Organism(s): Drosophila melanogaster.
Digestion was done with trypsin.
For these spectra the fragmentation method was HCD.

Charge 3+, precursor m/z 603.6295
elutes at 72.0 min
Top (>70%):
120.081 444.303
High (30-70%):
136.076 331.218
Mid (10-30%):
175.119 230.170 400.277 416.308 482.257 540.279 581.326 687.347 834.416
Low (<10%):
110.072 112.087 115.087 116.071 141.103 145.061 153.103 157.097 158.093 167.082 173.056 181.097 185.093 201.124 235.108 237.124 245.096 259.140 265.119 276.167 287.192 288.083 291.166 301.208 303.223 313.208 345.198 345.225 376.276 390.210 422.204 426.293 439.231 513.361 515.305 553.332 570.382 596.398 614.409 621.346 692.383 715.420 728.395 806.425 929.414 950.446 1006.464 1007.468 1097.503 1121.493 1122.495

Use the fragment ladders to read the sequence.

In neutral form, the 3+ precursor at m/z 603.6295 has a mass of 1807.867 Da.

The y ions, taken from the C-terminus, build up from water plus a proton (19.018):
y1 175.119: +156.101 = R
y2 276.167: +101.048 = T
y3 439.231: +163.064 = Y
y4 540.279: +101.048 = T
y5 687.347: +147.068 = F
y6 834.416: +147.069 = F
y8 1006.464: +172.048 = a mass that would fit D + G
y9 1121.493: +115.029 = D
Remainder from the last y ion to MH+: 687.38 = an unassigned stretch

Starting from a proton (1.007), the b series reads from the N-terminus:
b1 331.218: +330.211 = T with the terminal +229.16
b2 444.303: +113.085 = L/I

Joining the ladders at b 444.303 and y 1121.493: 244.09 = a mass that would fit D + E, or M(+15.99) + P

Sequence with mass gaps: [TMT6plex]-TL(244.09 Da)D(172.048 Da)FFTYTR. Any L could be I.

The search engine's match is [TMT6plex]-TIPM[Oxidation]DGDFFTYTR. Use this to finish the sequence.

244.09 Da is PM[Oxidation], whose residues add up to 244.088.
172.048 Da is GD, whose residues add up to 172.048.
Whole peptide: calculated 1807.865 Da, measured 1807.867.

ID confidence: 99%
Peak labels: imm. R-NH3 at 112.087, imm. F at 120.081, imm. Y at 136.076, int. DG-CO at 145.061, y1-NH3 at 158.093, int. DG at 173.056, y1 at 175.119, cleaved tag at 230.170, int. TY-CO at 237.124, int. PM[Oxidation] at 245.096, y2-NH3 at 259.140, int. TY at 265.119, y2 at 276.167, int. DGD at 288.083, a1 at 303.223, b1 at 331.218, a2 at 416.308, y3-NH3 at 422.204, b2-H2O at 426.293, y3 at 439.231, b2 at 444.303, a3 at 513.361, y4 at 540.279, y5 at 687.347, y6 at 834.416, y8 at 1006.464, y9 at 1121.493